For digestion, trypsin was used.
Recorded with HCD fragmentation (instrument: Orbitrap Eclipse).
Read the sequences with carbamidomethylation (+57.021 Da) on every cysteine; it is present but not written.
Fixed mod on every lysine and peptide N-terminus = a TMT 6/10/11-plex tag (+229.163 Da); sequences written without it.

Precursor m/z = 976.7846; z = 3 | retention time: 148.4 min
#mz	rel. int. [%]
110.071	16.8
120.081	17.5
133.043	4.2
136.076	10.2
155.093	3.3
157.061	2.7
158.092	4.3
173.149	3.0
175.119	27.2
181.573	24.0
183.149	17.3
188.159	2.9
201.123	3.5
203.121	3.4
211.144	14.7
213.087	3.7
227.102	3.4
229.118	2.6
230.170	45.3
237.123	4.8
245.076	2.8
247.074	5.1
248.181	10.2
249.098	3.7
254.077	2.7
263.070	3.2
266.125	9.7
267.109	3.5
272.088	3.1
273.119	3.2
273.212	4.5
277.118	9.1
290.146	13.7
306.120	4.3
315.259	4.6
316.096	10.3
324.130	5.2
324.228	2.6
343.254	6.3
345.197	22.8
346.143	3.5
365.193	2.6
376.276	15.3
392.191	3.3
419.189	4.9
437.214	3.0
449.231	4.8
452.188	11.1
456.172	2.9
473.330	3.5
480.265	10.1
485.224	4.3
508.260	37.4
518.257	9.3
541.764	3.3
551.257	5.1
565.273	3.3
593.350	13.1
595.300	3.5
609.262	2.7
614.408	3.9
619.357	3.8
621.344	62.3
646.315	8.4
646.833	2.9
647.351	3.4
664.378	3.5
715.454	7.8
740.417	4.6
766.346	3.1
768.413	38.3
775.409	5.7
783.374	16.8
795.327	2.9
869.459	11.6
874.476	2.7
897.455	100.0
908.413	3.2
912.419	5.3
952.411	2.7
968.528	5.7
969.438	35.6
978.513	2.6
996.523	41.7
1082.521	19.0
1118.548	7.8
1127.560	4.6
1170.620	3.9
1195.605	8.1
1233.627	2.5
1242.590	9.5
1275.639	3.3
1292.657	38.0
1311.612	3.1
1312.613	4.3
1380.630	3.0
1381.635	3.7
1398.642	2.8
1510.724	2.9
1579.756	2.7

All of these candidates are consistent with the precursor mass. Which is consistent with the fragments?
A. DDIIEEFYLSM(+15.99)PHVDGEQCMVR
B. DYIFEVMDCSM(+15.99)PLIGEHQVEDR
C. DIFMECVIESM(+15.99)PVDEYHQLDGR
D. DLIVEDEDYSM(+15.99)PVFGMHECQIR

B

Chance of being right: 95%
Fragment matches:
110.071  immonium H
120.081  immonium F
133.043  immonium C(cam)
136.076  immonium Y
158.092  y1-NH3
175.119  y1
183.149  internal PL-CO
201.123  internal EV-CO
211.144  internal PL
229.118  internal EV
230.170  intact tag
245.076  internal ED
247.074  internal MD
249.098  internal EH-H2O
266.125  internal HQ
267.109  internal EH
273.119  y2-NH3
277.118  internal FE
290.146  y2
306.120  internal GEH-H2O
324.130  internal GEH
324.228  internal PLI
345.197  b1
346.143  internal VMD
365.193  internal HQV
392.191  y6 2+
419.189  y3
437.214  internal IGEH
452.188  internal GEHQ
480.265  a2
485.224  y8 2+
508.260  b2
518.257  y4
541.764  y9 2+
593.350  a3
621.344  b3
646.315  y5
646.833  y11 2+
647.351  internal PLIGEH
740.417  a4
766.346  y6-NH3
768.413  b4
783.374  y6
869.459  a5
897.455  b5
912.419  y7
952.411  y8-NH3
968.528  a6
969.438  y8
978.513  b6-H2O
996.523  b6
1082.521  y9
1127.560  b7
1195.605  y10
1242.590  b8
1275.639  y11-NH3
1292.657  y11